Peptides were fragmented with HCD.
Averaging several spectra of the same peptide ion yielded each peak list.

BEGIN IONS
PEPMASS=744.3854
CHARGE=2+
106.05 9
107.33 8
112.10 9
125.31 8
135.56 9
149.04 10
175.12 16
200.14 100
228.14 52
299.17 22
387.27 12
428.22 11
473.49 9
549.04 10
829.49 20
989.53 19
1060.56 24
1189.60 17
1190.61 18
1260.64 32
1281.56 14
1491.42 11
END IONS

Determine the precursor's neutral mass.
1486.756 Da [(m/z − 1.00728) × 2].

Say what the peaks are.
175.12 = y1, 387.27 = y3, 829.49 = y7, 989.53 = y9, 1060.56 = y10, 1189.60 = y11, 1260.64 = y12, 228.14 = b2, 299.17 = b3, 428.22 = b4, 200.14 = a2, 1190.61 = y11 isotope

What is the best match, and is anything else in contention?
{"[Carbamidomethyl]-AVAEACGS[Carbamidomethyl]QAVIVR": "99%"}

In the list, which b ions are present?
b2, b3 and b4.

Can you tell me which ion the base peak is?
m/z 200.14, ion a2, the first 2 residues (AV), charge 1+, minus CO.

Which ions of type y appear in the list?
y1, y3, y7, y9, y10, y11 and y12.